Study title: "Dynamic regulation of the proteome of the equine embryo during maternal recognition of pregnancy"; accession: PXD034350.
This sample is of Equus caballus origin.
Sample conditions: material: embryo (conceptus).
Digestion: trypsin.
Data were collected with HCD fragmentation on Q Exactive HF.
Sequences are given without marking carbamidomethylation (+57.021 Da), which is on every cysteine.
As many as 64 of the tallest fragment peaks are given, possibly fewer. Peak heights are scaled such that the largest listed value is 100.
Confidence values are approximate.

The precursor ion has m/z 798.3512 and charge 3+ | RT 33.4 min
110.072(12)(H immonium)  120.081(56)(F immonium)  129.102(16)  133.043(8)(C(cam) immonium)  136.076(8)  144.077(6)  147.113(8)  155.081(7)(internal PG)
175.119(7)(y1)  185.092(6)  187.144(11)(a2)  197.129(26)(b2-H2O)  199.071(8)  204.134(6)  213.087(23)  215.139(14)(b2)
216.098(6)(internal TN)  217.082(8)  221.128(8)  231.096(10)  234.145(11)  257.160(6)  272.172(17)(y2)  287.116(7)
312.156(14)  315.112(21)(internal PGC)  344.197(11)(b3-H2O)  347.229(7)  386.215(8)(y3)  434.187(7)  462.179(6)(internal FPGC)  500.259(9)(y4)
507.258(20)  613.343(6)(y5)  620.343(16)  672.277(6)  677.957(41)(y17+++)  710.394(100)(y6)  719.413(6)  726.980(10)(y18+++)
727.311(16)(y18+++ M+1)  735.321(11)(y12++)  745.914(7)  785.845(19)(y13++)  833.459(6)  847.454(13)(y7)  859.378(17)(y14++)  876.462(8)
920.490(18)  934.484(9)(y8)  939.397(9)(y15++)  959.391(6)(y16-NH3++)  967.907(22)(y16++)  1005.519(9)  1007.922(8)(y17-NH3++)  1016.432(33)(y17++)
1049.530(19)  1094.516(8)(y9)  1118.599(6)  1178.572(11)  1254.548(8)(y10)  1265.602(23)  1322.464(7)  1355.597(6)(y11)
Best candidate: ITFPGCFTNTCCSHPLNNPR
How sure: 0.90
Modified residues: only the fixed ones
Chemical formula: C101H153N31O31S3
Calculated mass: 2392.0511 Da
Explained intensity: 64%
Bond coverage: 18 of 19
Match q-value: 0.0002
Neutral mass: 2392.032 Da
Probably mixed in: ETVSEESNVLCLSK, charge 2, m/z 797.88; its peaks: 147.11 [y1], 231.10 [b2], 234.15 [y2], 347.23 [y3], 507.26 [y4], 620.34 [y5], 719.41 [y6], 833.46 [y7], 920.49 [y8], 1049.53 [y9], 1178.57 [y10], 1265.60 [y11]